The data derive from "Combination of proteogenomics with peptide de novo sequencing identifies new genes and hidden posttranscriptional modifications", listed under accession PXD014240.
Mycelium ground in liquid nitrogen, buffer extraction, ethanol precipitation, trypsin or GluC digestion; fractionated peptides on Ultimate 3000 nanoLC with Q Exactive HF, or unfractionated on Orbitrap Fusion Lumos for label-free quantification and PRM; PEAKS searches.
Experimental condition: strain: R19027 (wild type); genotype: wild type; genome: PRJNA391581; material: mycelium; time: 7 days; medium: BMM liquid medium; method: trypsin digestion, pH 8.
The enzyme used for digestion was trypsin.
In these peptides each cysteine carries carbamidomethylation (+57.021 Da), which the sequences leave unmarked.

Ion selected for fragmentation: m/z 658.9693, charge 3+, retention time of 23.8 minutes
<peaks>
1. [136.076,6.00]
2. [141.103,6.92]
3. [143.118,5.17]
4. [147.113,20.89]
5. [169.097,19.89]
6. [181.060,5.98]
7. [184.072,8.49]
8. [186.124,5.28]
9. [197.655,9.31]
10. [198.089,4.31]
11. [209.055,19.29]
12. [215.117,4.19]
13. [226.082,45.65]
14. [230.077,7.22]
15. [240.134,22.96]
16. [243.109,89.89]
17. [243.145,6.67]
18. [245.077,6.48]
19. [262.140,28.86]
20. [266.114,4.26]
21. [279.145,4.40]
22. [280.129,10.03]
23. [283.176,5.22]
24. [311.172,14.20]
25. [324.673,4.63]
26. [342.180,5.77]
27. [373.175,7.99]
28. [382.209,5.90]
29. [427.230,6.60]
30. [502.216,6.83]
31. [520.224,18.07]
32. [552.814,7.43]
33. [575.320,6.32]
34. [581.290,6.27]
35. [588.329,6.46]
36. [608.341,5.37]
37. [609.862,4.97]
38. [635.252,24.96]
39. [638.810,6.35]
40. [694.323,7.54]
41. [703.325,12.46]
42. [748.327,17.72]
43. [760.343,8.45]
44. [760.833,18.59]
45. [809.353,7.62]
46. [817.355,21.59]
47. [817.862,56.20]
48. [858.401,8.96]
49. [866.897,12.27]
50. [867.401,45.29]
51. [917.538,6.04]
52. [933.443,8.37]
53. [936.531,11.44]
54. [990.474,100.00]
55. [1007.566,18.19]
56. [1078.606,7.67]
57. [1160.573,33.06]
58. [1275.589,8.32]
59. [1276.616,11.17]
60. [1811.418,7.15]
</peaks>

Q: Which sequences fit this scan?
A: NQVNDEDGLGGKIDEEDK, confident, 99%

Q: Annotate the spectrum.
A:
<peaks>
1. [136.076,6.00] [unknown]
2. [141.103,6.92] [unknown]
3. [143.118,5.17] [unknown]
4. [147.113,20.89] [y1]
5. [169.097,19.89] [unknown]
6. [181.060,5.98] [unknown]
7. [184.072,8.49] [unknown]
8. [186.124,5.28] [internal-GK]
9. [197.655,9.31] [unknown]
10. [198.089,4.31] [unknown]
11. [209.055,19.29] [unknown]
12. [215.117,4.19] [a2]
13. [226.082,45.65] [b2-NH3]
14. [230.077,7.22] [internal-ND]
15. [240.134,22.96] [unknown]
16. [243.109,89.89] [b2]
17. [243.145,6.67] [internal-GGK]
18. [245.077,6.48] [internal-DE]
19. [262.140,28.86] [y2]
20. [266.114,4.26] [unknown]
21. [279.145,4.40] [unknown]
22. [280.129,10.03] [unknown]
23. [283.176,5.22] [unknown]
24. [311.172,14.20] [unknown]
25. [324.673,4.63] [unknown]
26. [342.180,5.77] [b3]
27. [373.175,7.99] [y3-H2O]
28. [382.209,5.90] [unknown]
29. [427.230,6.60] [unknown]
30. [502.216,6.83] [y4-H2O]
31. [520.224,18.07] [y4]
32. [552.814,7.43] [unknown]
33. [575.320,6.32] [unknown]
34. [581.290,6.27] [unknown]
35. [588.329,6.46] [unknown]
36. [608.341,5.37] [unknown]
37. [609.862,4.97] [unknown]
38. [635.252,24.96] [y5]
39. [638.810,6.35] [unknown]
40. [694.323,7.54] [y13-NH3^2]
41. [703.325,12.46] [unknown]
42. [748.327,17.72] [y6]
43. [760.343,8.45] [y14^2]
44. [760.833,18.59] [unknown]
45. [809.353,7.62] [unknown]
46. [817.355,21.59] [y15^2]
47. [817.862,56.20] [unknown]
48. [858.401,8.96] [unknown]
49. [866.897,12.27] [y16^2]
50. [867.401,45.29] [unknown]
51. [917.538,6.04] [unknown]
52. [933.443,8.37] [y8]
53. [936.531,11.44] [unknown]
54. [990.474,100.00] [y9]
55. [1007.566,18.19] [unknown]
56. [1078.606,7.67] [unknown]
57. [1160.573,33.06] [y11]
58. [1275.589,8.32] [y12]
59. [1276.616,11.17] [unknown]
60. [1811.418,7.15] [unknown]
</peaks>

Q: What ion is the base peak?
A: The signal at m/z 990.474 is annotated y9: the last 9 residues (GGKIDEEDK), charge 1+.

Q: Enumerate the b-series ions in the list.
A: b2 and b3.

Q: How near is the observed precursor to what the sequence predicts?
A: Calculated m/z 658.9677 implies an error of +2.4 ppm.